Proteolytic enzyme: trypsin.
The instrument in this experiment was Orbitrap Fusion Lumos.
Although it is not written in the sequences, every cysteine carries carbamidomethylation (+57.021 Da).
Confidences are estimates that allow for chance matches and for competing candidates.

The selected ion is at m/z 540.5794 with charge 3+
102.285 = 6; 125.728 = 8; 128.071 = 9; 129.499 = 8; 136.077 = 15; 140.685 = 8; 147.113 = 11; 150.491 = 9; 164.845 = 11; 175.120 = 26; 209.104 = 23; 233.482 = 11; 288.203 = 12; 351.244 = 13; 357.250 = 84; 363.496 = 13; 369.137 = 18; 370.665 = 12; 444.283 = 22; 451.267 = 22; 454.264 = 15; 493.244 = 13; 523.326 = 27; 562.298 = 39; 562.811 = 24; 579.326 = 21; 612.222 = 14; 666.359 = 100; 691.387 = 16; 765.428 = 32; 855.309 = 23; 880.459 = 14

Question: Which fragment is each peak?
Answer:
immonium Y: 136.077
y1: 175.120
b2: 209.104
y2: 288.203
b3: 369.137
y3: 451.267
y4-NH3: 562.298
y4: 579.326
b5: 612.222
y5: 666.359
y6: 765.428
b7: 855.309
y7: 880.459

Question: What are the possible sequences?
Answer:
* AHCENQDVSQYIR, 99%

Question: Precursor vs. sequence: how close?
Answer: Calculated m/z 540.5792 implies an error of +0.3 ppm.

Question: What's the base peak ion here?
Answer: The peak at m/z 666.359 is assigned to y5, which represents the last 5 residues (SQYIR), charge 1+.